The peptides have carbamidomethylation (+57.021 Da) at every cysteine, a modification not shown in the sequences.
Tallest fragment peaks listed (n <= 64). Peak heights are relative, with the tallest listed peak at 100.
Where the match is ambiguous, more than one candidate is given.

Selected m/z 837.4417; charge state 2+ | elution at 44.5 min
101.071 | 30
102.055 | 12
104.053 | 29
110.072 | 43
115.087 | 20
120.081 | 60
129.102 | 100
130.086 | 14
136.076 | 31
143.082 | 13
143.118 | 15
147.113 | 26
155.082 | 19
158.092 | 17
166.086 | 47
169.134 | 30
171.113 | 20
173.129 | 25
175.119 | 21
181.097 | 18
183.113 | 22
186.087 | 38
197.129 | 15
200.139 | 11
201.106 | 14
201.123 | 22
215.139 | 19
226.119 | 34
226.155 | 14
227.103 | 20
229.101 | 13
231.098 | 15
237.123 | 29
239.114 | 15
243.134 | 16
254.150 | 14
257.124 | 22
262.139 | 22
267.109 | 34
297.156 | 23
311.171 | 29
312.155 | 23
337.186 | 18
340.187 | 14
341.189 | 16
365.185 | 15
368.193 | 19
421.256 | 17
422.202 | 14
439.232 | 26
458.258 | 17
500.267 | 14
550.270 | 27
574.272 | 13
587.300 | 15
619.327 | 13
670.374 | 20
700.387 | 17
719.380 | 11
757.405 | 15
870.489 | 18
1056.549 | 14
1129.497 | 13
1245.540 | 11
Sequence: SLKEELGIEGPVNAAF
Posterior probability: 0.99
Modifications: none
Molecular formula: C75H120N18O25
Calculated monoisotopic mass: 1672.8672 Da
Precursor mass error: +1.0 ppm
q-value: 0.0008
Protein match: Hemopexin (hpxb, A0A1S3MVQ2)
Protein positions: 338-353
Observed mass: 1672.869 Da
Specificity: one end was not made by the enzyme
Order taken from the database: S1-L2, K3-E4, P11-V12, N13-A14
Marked peaks:
mz,ion
102.055,E immonium
120.081,F immonium
166.086,y1
173.129,a2
183.113,b2-H2O
201.123,b2
237.123,y2
254.150,int GPV
257.124,int NAA
311.171,int PVN
368.193,int GPVN
422.202,y4
458.258,b4
500.267,b9++
587.300,b5
700.387,b6
719.380,b14++
757.405,b7
870.489,b8
1056.549,b10

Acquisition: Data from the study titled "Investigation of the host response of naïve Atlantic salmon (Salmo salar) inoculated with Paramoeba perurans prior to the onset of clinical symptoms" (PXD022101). Sample species: Salmo salar. Sample details: material: blood serum. Protease: trypsin. Fragmentation was carried out by HCD, with Q Exactive as the instrument.